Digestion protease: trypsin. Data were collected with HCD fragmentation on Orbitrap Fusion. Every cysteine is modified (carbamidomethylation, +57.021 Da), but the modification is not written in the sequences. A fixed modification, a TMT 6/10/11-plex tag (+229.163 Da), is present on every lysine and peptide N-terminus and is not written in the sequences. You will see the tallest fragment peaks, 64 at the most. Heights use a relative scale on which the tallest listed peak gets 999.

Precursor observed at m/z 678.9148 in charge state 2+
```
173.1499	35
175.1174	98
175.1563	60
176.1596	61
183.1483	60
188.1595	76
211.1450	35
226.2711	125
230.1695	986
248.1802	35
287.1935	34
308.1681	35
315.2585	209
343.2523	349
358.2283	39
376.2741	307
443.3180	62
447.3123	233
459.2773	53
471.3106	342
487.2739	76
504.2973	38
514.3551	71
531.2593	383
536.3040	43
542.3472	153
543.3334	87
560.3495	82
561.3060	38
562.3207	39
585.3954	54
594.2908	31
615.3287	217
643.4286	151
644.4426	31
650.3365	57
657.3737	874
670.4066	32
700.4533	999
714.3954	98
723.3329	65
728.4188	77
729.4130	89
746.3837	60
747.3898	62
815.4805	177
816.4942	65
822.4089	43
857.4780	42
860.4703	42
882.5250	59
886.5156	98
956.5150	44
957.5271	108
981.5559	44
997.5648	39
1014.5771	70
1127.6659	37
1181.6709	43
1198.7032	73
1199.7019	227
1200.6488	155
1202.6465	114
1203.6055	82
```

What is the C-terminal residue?
Residue: lysine (K).

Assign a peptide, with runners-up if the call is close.
#1 LQAN[Deamidated]GPVAK, probability 0.99

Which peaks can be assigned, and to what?
700.4533 = y(5) | 230.1695 = intact tag | 657.3737 = b(4) | 343.2523 = b(1) | 471.3106 = b(2) | 376.2741 = y(1) | 447.3123 = y(2) | 315.2585 = a(1) | 815.4805 = y(6) | 542.3472 = b(3) | 643.4286 = y(4) | 886.5156 = y(7) | 714.3954 = b(5) | 514.3551 = a(3) | 1014.5771 = y(8) | 443.3180 = a(2) | 981.5559 = b(8) | 670.4066 = prec-NH3 2+

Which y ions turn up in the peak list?
y1, y2, y4, y5, y6, y7 and y8.